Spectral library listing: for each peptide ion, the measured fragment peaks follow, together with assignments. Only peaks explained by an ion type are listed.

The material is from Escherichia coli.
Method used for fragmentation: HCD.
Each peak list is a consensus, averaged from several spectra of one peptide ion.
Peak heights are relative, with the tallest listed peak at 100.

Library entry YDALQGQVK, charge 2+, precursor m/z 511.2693
101.0708, 8 (immonium Q) / 129.1025, 19 (y1-H2O) / 130.0867, 13 (y1-NH3) / 136.0759, 100 (immonium Y) / 147.1131, 17 (y1)
246.1813, 10 (y2) / 251.1027, 21 (a2) / 279.0981, 36 (b2) / 314.1455, 9 (int QGQ) / 350.1346, 8 (b3)
357.2140, 4 (y3-NH3) / 431.2625, 19 (y4) / 542.2945, 11 (y5-NH3) / 559.3226, 9 (y5) / 672.4041, 5 (y6)
743.4423, 7 (y7) / 858.4678, 7 (y8)
Est. probability: 0.99

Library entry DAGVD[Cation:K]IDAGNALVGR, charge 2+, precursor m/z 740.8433
112.0870, 24 (immonium R-NH3) / 157.1086, 11 (y1-H2O) / 158.0924, 17 (y1-NH3) / 159.0767, 13 (a2) / 175.1191, 100 (y1)
187.0719, 14 (b2) / 232.1408, 27 (y2) / 244.0928, 20 (b3) / 331.2066, 13 (y3) / 444.2938, 10 (y4)
515.3297, 14 (y5) / 561.2501, 24 (y11-NH3²⁺) / 569.7623, 11 (y11²⁺) / 612.3479, 36 (y6-NH3) / 647.8100, 9 (y13²⁺)
674.3203, 17 (y14-H2O²⁺) / 683.3270, 43 (y14²⁺) / 686.4002, 17 (y7) / 724.2446, 11 (b7) / 731.8350, 32 (parent-H2O²⁺)
757.4322, 68 (y8) / 855.4358, 25 (y9-NH3) / 872.4608, 16 (y9)
Est. probability: 0.99